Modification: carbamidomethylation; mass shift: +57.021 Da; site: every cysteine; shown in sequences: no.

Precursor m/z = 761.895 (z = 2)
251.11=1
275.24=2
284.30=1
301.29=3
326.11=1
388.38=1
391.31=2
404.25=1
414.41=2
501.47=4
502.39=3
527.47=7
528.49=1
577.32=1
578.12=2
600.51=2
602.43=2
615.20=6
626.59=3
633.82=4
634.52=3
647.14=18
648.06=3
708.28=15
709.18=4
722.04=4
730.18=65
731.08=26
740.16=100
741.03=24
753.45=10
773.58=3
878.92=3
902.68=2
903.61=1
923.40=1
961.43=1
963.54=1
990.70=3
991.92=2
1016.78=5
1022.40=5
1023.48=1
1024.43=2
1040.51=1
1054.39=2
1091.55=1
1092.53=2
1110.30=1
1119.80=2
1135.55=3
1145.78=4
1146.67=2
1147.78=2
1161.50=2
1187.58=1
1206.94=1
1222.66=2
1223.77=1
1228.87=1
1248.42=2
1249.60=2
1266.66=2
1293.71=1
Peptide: [Delta:H(2)C(2)]-TEM[Oxidation]ENEFVLIKK
Confidence: 90%
Next best: -
Bond coverage: 7 of 11
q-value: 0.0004
Source protein: Keratin, type II cytoskeletal 8 (KRT8, P05787)
Residues: 187-198
Protein's organism: Homo sapiens
Residues whose order the peaks leave open: T1-E2, E6-F7, I10-K12
Annotated peaks:
  501.47 y4
  600.51 y5
  990.70 y8
  1119.80 y9
  1266.66 y10
  633.82 y10++
  647.14 b5
  1022.40 b8
  1135.55 b9
  648.06 b5 isotope
  1023.48 b8 isotope

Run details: Sample species: Homo sapiens. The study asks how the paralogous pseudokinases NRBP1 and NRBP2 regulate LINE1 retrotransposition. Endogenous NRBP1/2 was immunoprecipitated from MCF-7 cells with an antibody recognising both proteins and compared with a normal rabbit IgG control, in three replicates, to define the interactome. Experimental condition: strain: MCF-7; material: cells; extract: immunoprecipitate, in-gel trypsin digest. The peptides result from digestion with trypsin. MS2 resolution: low (0.5 m/z tolerance).